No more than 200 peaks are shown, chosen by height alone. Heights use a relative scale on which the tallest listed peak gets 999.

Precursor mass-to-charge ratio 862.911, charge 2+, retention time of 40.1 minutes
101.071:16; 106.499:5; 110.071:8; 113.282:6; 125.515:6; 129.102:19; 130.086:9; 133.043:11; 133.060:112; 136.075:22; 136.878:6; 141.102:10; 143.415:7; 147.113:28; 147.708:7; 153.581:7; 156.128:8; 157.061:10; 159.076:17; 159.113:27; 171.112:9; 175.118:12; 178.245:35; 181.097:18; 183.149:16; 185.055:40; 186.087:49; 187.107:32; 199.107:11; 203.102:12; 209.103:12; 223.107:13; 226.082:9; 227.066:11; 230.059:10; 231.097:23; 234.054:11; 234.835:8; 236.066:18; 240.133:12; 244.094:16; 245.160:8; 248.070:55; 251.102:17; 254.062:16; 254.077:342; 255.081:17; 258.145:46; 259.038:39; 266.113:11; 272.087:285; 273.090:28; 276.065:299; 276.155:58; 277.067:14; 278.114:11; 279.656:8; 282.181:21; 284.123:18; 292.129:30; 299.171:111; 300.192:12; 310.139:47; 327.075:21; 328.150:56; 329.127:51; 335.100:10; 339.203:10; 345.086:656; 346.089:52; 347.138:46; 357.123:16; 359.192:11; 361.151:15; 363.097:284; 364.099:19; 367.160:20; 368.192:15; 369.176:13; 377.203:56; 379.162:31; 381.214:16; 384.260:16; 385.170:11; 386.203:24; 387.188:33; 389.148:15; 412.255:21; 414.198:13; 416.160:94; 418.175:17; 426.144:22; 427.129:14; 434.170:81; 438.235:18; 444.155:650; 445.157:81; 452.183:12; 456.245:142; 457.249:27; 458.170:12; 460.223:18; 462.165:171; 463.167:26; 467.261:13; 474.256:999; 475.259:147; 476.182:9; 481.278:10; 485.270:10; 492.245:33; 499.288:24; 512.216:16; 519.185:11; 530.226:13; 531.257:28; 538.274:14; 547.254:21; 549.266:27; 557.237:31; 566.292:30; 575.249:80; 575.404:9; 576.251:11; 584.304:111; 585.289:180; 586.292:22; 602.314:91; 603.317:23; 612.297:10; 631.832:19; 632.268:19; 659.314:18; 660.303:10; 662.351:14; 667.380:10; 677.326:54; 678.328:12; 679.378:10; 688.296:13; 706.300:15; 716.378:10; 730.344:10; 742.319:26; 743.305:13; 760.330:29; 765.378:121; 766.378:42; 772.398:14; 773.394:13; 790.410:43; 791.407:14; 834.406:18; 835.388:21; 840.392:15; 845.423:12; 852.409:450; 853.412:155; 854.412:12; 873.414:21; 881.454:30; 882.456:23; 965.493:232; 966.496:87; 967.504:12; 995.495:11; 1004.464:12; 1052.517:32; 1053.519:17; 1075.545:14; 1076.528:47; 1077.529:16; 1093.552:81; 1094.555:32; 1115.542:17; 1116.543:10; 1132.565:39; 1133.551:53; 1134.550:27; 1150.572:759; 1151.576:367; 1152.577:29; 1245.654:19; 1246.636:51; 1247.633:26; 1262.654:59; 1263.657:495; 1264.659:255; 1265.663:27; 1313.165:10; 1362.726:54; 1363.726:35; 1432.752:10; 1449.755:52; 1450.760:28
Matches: {"DC(cam)SVIGQLSYQPTEK": 0.50, "DC(cam)SVIGQISYQPTEK": 0.50}
Measured neutral mass: 1723.807 Da
Interpreted peaks under the best match: y1 = 147.11, y2 = 276.16, y3 = 377.20, y4 = 474.26, y5 = 602.31, y6 = 765.38, y7 = 852.41, y8 = 965.49, y9 = 1093.55, y10 = 1150.57, y11 = 1263.66, y12 = 1362.73, y13 = 1449.76, b2 = 276.07, b3 = 363.10, b4 = 462.17, b5 = 575.25, b6 = 632.27, b7 = 760.33, b8 = 873.41, y1-H2O = 129.10, y1-NH3 = 130.09, y2-H2O = 258.15, y3-H2O = 359.19, y4-H2O = 456.25, y5-H2O = 584.30, y5-NH3 = 585.29, y7-H2O = 834.41, y7-NH3 = 835.39, y9-H2O = 1075.55, y9-NH3 = 1076.53, y9-H2O++ = 538.27, y10-H2O = 1132.57, y10-NH3 = 1133.55, y11-H2O = 1245.65, y11-NH3 = 1246.64, y13-H2O++ = 716.38, b3-H2O = 345.09, b4-H2O = 444.16, b5-H2O = 557.24, b7-H2O = 742.32, b7-NH3 = 743.31, a2 = 248.07, a3 = 335.10, a4 = 434.17, a5 = 547.25, a8 = 845.42, int(SV-CO) = 159.11, int(IG) = 171.11, int(PT-H2O) = 181.10, int(GQ) = 186.09, int(SV) = 187.11, int(PT) = 199.11, int(TE-CO) = 203.10, int(SY-CO) = 223.11, int(TE) = 231.10, int(SY) = 251.10, int(SVI-H2O) = 282.18, int(YQ) = 292.13, int(IGQ) = 299.17, int(SVI) = 300.19, int(PTE-H2O) = 310.14, int(PTE) = 328.15, int(C(cam)SV-H2O) = 329.13, int(C(cam)SV) = 347.14, int(SYQ-H2O) = 361.15, int(SYQ) = 379.16, int(GQLS) = 386.20, int(IGQL) = 412.26, int(C(cam)SVI) = 460.22, int(QLSY) = 492.25, immonium Q = 101.07, immonium C(cam) = 133.04, immonium Y = 136.08, b2 13C = 277.07, b3-H2O 13C = 346.09, b3 13C = 364.10, b4-H2O 13C = 445.16, y4-H2O 13C = 457.25, b4 13C = 463.17, y4 13C = 475.26, b5 13C = 576.25, y5-NH3 13C = 586.29, y5 13C = 603.32, y6 13C = 766.38, y7 13C = 853.41, y7 13C2 = 854.41, y8 13C = 966.50, y8 13C2 = 967.50, y9-NH3 13C = 1077.53, y9 13C = 1094.56, y10-NH3 13C = 1134.55, y10 13C = 1151.58, y10 13C2 = 1152.58, y11-NH3 13C = 1247.63, y11 13C = 1264.66, y11 13C2 = 1265.66, y12 13C = 1363.73, y13 13C = 1450.76

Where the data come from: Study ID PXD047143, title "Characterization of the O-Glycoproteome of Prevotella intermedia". The sample was prepared from Prevotella intermedia ATCC 25611 = DSM 20706. Recorded for this sample: strain: ATCC 25611. Proteins were cut into peptides with trypsin. Data acquired on Orbitrap Fusion Lumos.